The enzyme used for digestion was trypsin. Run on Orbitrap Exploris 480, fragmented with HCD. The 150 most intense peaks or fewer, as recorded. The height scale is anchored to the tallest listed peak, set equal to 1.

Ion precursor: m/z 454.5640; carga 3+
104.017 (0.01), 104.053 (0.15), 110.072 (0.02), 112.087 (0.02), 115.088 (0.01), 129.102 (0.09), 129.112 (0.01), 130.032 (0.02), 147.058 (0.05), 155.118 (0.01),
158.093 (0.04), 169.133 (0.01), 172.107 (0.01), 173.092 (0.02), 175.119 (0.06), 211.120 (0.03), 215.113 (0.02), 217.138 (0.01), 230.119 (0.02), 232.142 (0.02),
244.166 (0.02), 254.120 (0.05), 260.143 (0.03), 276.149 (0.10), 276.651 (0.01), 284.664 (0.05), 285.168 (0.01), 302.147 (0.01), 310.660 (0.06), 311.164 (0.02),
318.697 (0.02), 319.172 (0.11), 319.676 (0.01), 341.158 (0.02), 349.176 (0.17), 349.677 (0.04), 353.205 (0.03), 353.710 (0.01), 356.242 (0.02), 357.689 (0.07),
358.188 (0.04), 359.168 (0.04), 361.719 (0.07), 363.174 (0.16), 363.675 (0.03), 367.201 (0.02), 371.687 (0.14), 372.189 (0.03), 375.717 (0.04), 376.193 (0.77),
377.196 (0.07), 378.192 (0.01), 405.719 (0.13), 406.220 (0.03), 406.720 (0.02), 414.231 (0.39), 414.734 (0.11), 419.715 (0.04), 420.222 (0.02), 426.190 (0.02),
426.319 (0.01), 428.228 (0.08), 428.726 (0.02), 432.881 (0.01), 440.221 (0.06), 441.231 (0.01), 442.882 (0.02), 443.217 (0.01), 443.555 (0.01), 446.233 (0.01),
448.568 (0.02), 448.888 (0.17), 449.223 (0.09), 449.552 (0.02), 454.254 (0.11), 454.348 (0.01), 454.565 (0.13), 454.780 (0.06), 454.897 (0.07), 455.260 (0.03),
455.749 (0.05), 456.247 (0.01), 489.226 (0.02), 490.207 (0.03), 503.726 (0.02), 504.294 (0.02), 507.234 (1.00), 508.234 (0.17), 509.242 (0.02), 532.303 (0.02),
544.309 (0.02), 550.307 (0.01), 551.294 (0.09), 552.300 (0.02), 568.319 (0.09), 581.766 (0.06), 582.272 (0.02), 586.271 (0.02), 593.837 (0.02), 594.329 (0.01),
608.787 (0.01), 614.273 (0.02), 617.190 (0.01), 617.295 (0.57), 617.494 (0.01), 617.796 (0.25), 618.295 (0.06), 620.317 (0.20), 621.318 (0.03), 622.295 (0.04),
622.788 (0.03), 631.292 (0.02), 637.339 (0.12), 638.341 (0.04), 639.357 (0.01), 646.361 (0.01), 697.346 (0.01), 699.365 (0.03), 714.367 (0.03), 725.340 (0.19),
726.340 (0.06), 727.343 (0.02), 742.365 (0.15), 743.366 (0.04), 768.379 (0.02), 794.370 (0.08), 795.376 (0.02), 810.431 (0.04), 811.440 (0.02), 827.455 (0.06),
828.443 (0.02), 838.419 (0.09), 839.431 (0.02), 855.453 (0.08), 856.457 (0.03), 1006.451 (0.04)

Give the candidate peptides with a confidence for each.
KARPDC(pam)IMGSGR [good, 90%]

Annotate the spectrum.
104.053 immonium M, 112.087 immonium R-NH3, 129.112 immonium R, 158.093 y1-NH3, 175.119 y1, 215.113 y2-NH3, 232.142 y2, 254.120 y5^2, 276.149 b5-NH3^2, 276.651 b5-NH3^2 13C, 284.664 b5^2, 285.168 b5^2 13C, 302.147 y3-NH3, 310.660 y6^2, 311.164 y6^2 13C, 319.172 y3, 356.242 b3, 359.168 y4-NH3, 363.174 b6-NH3^2, 363.675 b6-NH3^2 13C, 371.687 b6^2, 372.189 b6^2 13C, 376.193 y4, 377.196 y4 13C, 419.715 b7-NH3^2, 428.228 b7^2, 428.726 b7^2 13C, 440.221 int. ARPD, 448.888 precursor-NH3^3, 449.223 precursor-NH3^3 13C, 454.565 precursor^3, 454.897 precursor^3 13C, 489.226 y5-H2O, 490.207 y5-NH3, 503.726 y9^2, 507.234 y5, 508.234 y5 13C, 509.242 y5 13C2, 550.307 b5-H2O, 551.294 b5-NH3, 552.300 b5-NH3 13C, 568.319 b5, 608.787 y11-NH3^2, 617.295 y11^2, 617.796 y11^2 13C, 618.295 y11^2 13C2, 620.317 y6, 621.318 y6 13C, 714.367 a6, 725.340 b6-NH3, 726.340 b6-NH3 13C, 727.343 b6-NH3 13C2, 742.365 b6, 743.366 b6 13C, 794.370 y7, 795.376 y7 13C, 827.455 a7, 838.419 b7-NH3, 855.453 b7, 856.457 b7 13C, 1006.451 y9

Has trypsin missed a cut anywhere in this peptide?
Cleavage did not occur after K1; the total is 1.

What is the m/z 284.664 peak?
The identity of the m/z 284.664 peak is b5^2: the first 5 residues (KARPD), charge 2+.

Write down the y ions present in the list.
y1, y2, y3, y4, y5, y6, y7, y9 and y11.